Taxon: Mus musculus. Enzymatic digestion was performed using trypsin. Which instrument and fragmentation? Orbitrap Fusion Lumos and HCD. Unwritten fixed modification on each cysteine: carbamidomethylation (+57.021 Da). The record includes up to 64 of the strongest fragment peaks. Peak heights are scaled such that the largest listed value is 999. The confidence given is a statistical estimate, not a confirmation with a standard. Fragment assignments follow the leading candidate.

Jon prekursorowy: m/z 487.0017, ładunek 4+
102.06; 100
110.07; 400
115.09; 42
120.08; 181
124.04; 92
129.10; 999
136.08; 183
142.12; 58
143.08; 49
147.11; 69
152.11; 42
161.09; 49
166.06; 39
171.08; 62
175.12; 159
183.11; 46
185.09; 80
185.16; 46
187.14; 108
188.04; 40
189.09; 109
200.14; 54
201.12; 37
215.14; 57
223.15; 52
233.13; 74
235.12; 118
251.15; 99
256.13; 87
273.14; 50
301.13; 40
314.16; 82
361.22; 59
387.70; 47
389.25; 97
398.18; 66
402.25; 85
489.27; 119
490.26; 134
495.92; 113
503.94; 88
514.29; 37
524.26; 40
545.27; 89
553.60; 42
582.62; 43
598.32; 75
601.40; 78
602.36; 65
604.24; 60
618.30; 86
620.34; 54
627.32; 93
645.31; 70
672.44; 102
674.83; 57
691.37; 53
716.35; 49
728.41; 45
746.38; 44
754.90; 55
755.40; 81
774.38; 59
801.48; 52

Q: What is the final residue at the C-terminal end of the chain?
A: Arginine, written R.

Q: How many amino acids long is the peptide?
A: Residue count: 17.

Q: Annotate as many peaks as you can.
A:
m/z 175.12: y1
m/z 361.22: y3
m/z 490.26: y4
m/z 627.32: y5
m/z 314.16: y5++
m/z 774.38: y6
m/z 387.70: y6++
m/z 524.26: y9++
m/z 618.30: y11++
m/z 495.92: y13+++
m/z 582.62: y15+++
m/z 200.14: b2
m/z 183.11: b2-NH3
m/z 398.18: int. PYH
m/z 102.06: immonium E
m/z 110.07: immonium H
m/z 120.08: immonium F
m/z 136.08: immonium Y

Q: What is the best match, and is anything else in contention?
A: {"AKPYHLSTSSVFHEVSR": "99%"}

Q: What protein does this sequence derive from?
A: Protein ELYS (Ahctf1, Q8CJF7), residues 1016 to 1032.

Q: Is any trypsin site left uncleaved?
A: It has none.

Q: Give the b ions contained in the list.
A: b2.